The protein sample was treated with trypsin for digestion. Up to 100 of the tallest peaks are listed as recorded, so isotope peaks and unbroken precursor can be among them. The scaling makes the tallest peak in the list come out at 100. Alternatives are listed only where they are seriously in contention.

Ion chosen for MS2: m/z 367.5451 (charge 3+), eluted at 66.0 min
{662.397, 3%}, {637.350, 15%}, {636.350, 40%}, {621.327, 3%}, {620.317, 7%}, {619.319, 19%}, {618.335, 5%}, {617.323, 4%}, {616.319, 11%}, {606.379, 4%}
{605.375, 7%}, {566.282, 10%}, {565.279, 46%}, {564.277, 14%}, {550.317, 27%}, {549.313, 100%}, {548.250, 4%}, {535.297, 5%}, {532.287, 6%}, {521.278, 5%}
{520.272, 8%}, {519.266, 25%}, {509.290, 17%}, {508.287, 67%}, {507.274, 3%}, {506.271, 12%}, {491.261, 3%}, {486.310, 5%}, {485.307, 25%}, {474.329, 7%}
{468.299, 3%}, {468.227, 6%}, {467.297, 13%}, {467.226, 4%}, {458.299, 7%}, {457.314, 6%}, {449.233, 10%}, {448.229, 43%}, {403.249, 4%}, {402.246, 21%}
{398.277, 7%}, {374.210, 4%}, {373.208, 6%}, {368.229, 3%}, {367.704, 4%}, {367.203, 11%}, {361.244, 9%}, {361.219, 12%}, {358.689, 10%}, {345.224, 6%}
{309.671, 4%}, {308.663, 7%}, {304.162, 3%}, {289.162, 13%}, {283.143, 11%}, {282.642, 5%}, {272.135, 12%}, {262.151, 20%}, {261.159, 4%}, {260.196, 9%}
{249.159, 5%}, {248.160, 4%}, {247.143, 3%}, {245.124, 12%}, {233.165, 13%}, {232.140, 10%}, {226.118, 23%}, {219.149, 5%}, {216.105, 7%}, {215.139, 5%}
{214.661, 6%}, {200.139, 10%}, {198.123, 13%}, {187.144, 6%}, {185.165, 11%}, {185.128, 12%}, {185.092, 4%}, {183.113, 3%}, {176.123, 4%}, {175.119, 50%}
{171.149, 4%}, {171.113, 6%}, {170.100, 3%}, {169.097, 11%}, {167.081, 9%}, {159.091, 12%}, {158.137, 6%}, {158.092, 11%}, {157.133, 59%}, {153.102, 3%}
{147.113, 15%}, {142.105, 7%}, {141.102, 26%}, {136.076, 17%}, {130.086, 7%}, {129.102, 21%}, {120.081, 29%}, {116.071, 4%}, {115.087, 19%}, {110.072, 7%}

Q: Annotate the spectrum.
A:
ion	m/z
b3-H2O^2+	141.102
y1-NH3	158.092
W immonium	159.091
y1	175.119
y1 M+1	176.123
y3-NH3^2+	216.105
y2-NH3	245.124
y2	262.151
y5^2+	308.663
b4	398.277
y3	448.229
y3 M+1	449.233
a5	457.314
b5-H2O	467.297
b5-H2O M+1	468.299
b5	485.307
b5 M+1	486.310
y4	519.266
y4 M+1	520.272
y4 M+2	521.278
y5	616.319
y5 M+1	617.323

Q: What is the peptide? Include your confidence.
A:
1. KLGVSPAWSR (prob. 0.99)

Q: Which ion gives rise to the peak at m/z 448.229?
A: The ion at m/z 448.229 is y3, corresponding to the last 3 residues (WSR), charge 1+.

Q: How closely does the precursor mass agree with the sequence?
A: The calculated value is m/z 367.5452, and the resulting error is -0.3 ppm.